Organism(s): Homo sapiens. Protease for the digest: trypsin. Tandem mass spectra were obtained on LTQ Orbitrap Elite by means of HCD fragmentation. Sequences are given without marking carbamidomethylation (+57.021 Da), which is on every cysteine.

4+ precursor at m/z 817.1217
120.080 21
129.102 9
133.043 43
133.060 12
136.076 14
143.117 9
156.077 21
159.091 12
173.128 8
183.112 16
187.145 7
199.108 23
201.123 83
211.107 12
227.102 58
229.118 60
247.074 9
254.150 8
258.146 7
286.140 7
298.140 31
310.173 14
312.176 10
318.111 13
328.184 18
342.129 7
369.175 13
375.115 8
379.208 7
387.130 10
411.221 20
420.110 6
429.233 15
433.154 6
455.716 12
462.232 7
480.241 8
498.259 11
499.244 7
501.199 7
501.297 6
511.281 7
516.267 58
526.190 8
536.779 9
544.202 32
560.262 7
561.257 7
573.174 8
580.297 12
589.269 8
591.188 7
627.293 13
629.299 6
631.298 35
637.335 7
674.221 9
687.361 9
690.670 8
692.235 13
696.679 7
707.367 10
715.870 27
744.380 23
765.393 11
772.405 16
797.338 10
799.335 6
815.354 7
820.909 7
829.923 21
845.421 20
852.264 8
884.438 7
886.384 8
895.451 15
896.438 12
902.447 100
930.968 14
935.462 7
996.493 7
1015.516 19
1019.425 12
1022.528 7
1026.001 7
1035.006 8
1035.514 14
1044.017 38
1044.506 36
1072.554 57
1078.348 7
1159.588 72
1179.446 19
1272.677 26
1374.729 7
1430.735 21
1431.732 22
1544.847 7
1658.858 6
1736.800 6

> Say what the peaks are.
y1 at 156.077; y2 at 312.176; y5 at 631.298; y5+++ at 211.107; y6 at 744.380; y7 at 845.421; y8 at 902.447; y9 at 1015.516; y10 at 1072.554; y10++ at 536.779; y11 at 1159.588; y11++ at 580.297; y12 at 1272.677; y13++ at 687.361; y14 at 1430.735; y14++ at 715.870; y15++ at 772.405; y16 at 1658.858; y16++ at 829.923; y17++ at 895.451; y18++ at 930.968; y20++ at 1044.017; b2 at 229.118; b3 at 328.184; b4 at 429.233; b5 at 516.267; b10 at 1019.425; b11 at 1179.446; y4-NH3 at 499.244; y8-H2O at 884.438; y14-NH3++ at 707.367; y16-H2O++ at 820.909; y20-H2O++ at 1035.006; y20-NH3++ at 1035.514; b3-H2O at 310.173; b4-H2O at 411.221; b5-H2O at 498.259; b6-H2O at 627.293; b8-H2O at 799.335; b9-H2O at 886.384; a2 at 201.123; PE-CO internal at 199.108; PE internal at 227.102; MD internal at 247.074; LSG internal at 258.146; DLG internal at 286.140; PEA internal at 298.140; AMD internal at 318.111; DGSD internal at 375.115; CPE internal at 387.130; TSED internal at 433.154; F immonium at 120.080; C(cam) immonium at 133.043; y14 isotope at 1431.732

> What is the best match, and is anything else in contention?
1) EVVTSEDGSDCPEAMDLGTLSGIGTLDGFRH (confidence 0.99)

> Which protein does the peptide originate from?
Fibrinogen alpha chain (FGA, P02671), residues 481 to 511.